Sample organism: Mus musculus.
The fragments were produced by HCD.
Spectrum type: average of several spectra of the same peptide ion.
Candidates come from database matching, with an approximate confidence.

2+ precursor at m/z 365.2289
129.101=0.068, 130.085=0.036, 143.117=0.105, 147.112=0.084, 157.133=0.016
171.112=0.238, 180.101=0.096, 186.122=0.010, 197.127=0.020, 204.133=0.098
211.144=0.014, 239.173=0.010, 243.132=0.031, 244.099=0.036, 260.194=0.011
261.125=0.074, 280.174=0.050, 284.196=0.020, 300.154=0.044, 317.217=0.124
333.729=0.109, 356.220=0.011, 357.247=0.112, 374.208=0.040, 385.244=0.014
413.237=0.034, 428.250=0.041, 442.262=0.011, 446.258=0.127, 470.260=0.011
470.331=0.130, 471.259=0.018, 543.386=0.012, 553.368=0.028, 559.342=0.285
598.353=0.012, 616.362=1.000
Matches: {"LGIEIGK": "50%", "LGLELGK": "50%"}
Identified fragments for the leading candidate: y1 (147.112), y2 (204.133), y3 (317.217), y4 (446.258), y5 (559.342), y5(2+) (280.174), y6 (616.362), b2 (171.112), b3 (284.196), b4 (413.237), y1-18 (129.101), y1-17 (130.085), y2-18 (186.122), y4-18 (428.250), y6-18 (598.353), a2 (143.117), a4 (385.244), p-18(2+) (356.220), int(IE) (243.132), int(GIE) (300.154)